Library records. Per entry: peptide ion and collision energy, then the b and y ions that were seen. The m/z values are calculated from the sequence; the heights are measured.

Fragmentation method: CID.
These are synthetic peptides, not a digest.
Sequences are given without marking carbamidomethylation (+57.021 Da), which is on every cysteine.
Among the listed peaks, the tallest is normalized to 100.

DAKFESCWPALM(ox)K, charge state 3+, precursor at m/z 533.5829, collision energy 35
187.071 4 b2
288.165 32 y5++
294.148 1 y2
315.166 4 b3
339.658 2 b6++
381.204 9 y6++
407.232 3 y3
419.674 9 b7++
461.220 5 y7++
462.235 3 b4
478.269 6 y4
504.736 8 y8++
512.713 46 b8++
561.240 4 b9++
575.322 100 y5
591.277 12 b5
596.758 3 b10++
642.791 15 y10++
653.300 4 b11++
678.309 11 b6
706.839 11 y11++
726.818 13 b12++
761.401 16 y6
838.340 25 b7
1024.419 10 b8

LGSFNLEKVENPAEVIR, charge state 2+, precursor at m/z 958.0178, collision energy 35
288.203 2 y2
387.271 11 y3
405.213 3 b4
445.243 2 b8++
494.777 1 b9++
513.783 2 y9++
516.314 5 y4
519.256 4 b5
577.830 2 y10++
587.351 11 y5
616.320 4 b11++
632.340 10 b6
642.351 2 y11++
664.846 1 b12++
684.404 57 y6
698.893 6 y12++
700.364 2 b13++
755.915 10 y13++
761.383 12 b7
798.447 60 y7
814.420 1 b15++
829.449 11 y14++
870.962 2 b16++
872.965 22 y15++
889.478 13 b8
901.476 10 y16++
927.489 100 y8
988.546 30 b9
1026.558 91 y9
1117.589 25 b10
1154.653 64 y10
1231.632 18 b11
1283.695 58 y11
1328.684 2 b12
1396.779 19 y12
1399.722 3 b13
1510.822 8 y13
1528.764 8 b14
1627.833 3 b15
1657.891 9 y14
1740.917 8 b16

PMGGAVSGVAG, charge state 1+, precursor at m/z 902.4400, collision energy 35
343.143 2 b4
414.181 14 b5
489.267 2 y6
513.249 36 b6
600.281 16 b7
617.325 10 y8
657.302 20 b8
674.347 4 y9
756.371 100 b9
805.387 3 y10
827.408 84 b10

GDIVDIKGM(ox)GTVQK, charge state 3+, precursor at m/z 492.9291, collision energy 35
147.113 5 y1
173.056 4 b2
266.658 3 y5++
275.171 9 y2
286.140 2 b3
340.176 23 y6++
368.687 34 y7++
371.211 17 b7++
374.240 16 y3
385.208 10 b4
399.721 28 b8++
432.734 4 y8++
473.239 100 b9++
475.287 64 y4
500.235 4 b5
501.750 8 b10++
532.309 58 y5
546.790 4 y10++
552.274 16 b11++
596.324 4 y11++
601.808 30 b12++
613.319 9 b6
652.866 8 y12++
665.837 28 b13++
679.344 18 y6
710.379 3 y13++
736.366 29 y7
741.414 28 b7
798.436 17 b8
945.471 3 b9
1002.492 1 b10
1103.540 1 b11

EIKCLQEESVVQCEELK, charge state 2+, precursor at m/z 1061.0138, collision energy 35
371.229 7 b3
389.239 6 y3
518.282 8 y4
531.260 11 b4
608.798 1 b10++
644.344 8 b5
678.313 41 y5
772.402 13 b6
802.376 1 b13++
806.371 58 y6
866.898 3 b14++
875.903 4 y14++
901.445 10 b7
905.440 92 y7
931.419 10 b15++
939.950 100 y15++
987.961 6 b16++
996.492 57 y16++
1004.508 27 y8
1030.487 18 b8
1091.540 65 y9
1117.519 6 b9
1216.588 26 b10
1220.583 55 y10
1315.656 31 b11
1349.625 66 y11
1443.715 15 b12
1477.684 38 y12
1590.768 28 y13
1603.745 4 b13
1732.788 7 b14
1750.799 37 y14
1861.831 7 b15
1974.915 3 b16

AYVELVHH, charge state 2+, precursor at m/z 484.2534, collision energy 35
156.077 3 y1
235.108 32 b2
293.136 2 y2
334.176 7 b3
367.203 26 y6++
392.204 100 y3
448.735 10 y7++
463.219 5 b4
505.288 12 y4
576.303 4 b5
634.331 28 y5
675.371 3 b6
733.399 72 y6
812.430 6 b7

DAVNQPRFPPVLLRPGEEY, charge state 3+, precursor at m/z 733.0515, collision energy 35
286.140 4 b3
400.183 2 b4
464.735 1 b8++
488.759 3 y8++
513.262 8 b9++
528.241 11 b5
561.788 4 b10++
586.819 2 y10++
594.241 42 y5
611.322 16 b11++
625.294 1 b6
635.346 22 y11++
667.864 22 b12++
708.880 8 y12++
724.406 5 b13++
750.342 14 y6
781.395 4 b7
786.930 2 y13++
802.457 100 b14++
835.457 86 y14++
850.983 1 b15++
863.426 14 y7
879.494 2 b16++
899.486 14 y15++
928.464 18 b8
944.015 21 b17++
956.507 58 y16++
976.510 12 y8
1006.042 13 y17++
1008.537 39 b18++
1075.578 3 y9
1172.631 7 y10
1221.637 2 b11
1269.684 1 y11

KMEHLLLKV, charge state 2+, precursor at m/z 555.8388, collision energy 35
246.181 6 y2
293.220 2 y5++
359.265 2 y3
376.710 1 b6++
389.185 1 b3
426.271 3 y7++
433.252 6 b7++
472.349 2 y4
491.791 3 y8++
497.299 100 b8++
526.244 4 b4
585.433 2 y5
639.328 2 b5
722.492 2 y6
752.412 5 b6
851.535 2 y7
865.496 15 b7
982.575 4 y8

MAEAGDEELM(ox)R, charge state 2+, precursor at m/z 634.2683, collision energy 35
203.085 13 b2
322.154 12 y2
332.127 27 b3
403.165 24 b4
404.679 2 y6++
433.190 2 y7++
435.238 16 y3
460.186 5 b5
468.708 3 y8++
533.229 40 y9++
564.281 20 y4
568.748 17 y10++
575.213 12 b6
693.324 25 y5
704.256 7 b7
808.351 25 y6
833.298 7 b8
865.372 100 y7
936.409 74 y8
946.382 7 b9
1065.452 26 y9
1093.418 8 b10
1136.489 6 y10

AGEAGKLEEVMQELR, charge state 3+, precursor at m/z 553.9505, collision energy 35
175.119 8 y1
257.635 4 b6++
258.108 8 b3
273.156 6 y4++
288.203 13 y2
329.146 11 b4
338.676 31 y5++
378.698 3 b8++
386.167 3 b5
388.210 13 y6++
417.246 37 y3
443.219 18 b9++
452.731 10 y7++
492.753 51 b10++
514.262 10 b6
517.253 5 y8++
545.304 100 y4
558.274 2 b11++
573.795 3 y9++
622.303 28 b12++
627.346 4 b7
637.842 4 y10++
666.353 53 y11++
676.345 66 y5
686.824 27 b13++
701.872 59 y12++
743.366 39 b14++
756.389 11 b8
766.393 25 y13++
775.413 10 y6
794.904 13 y14++
885.431 30 b9
904.456 4 y7
984.500 33 b10
1115.540 5 b11

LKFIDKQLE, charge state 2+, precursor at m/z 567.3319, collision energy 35
242.186 26 b2
261.145 9 y2
389.255 23 b3
437.263 5 b7++
493.805 51 b8++
502.339 18 b4
510.790 29 y8++
517.298 20 y4
617.366 19 b5
632.325 28 y5
745.461 48 b6
873.519 15 b7
892.477 100 y7
986.603 7 b8

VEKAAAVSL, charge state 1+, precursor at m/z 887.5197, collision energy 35
357.213 5 b3
428.250 6 b4
499.287 10 b5
531.314 2 y6
570.325 22 b6
659.409 8 y7
669.393 100 b7
756.425 53 b8

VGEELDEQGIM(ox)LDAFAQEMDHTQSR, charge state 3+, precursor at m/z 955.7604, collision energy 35
390.210 2 y3
415.182 7 b4
491.257 5 y4
528.266 7 b5
601.765 2 y10++
628.316 7 y5
643.293 9 b6
675.299 5 y11++
710.817 5 y12++
743.343 5 y6
768.331 11 y13++
772.336 9 b7
824.873 7 y14++
874.384 7 y7
898.391 39 y15++
900.395 16 b8
983.443 89 y17++
1003.426 7 y8
1047.473 36 y18++
1070.500 7 b10
1111.994 45 y19++
1131.485 5 y9
1169.507 100 y20++
1202.522 5 y10
1217.535 7 b11
1226.049 48 y21++
1290.571 14 y22++
1330.620 2 b12
1349.590 5 y11
1383.603 5 y24++
1420.627 5 y12

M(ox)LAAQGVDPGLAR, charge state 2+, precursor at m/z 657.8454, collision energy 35
246.156 4 y2
261.127 22 b2
332.164 28 b3
359.240 1 y3
403.201 18 b4
416.262 2 y4
456.749 1 y9++
513.314 100 y5
527.786 2 y11++
531.260 28 b5
588.281 6 b6
628.341 48 y6
687.349 19 b7
727.410 9 y7
784.431 77 y8
802.376 57 b8
912.490 32 y9
983.527 43 y10
1054.564 23 y11
1069.535 6 b11
1140.572 3 b12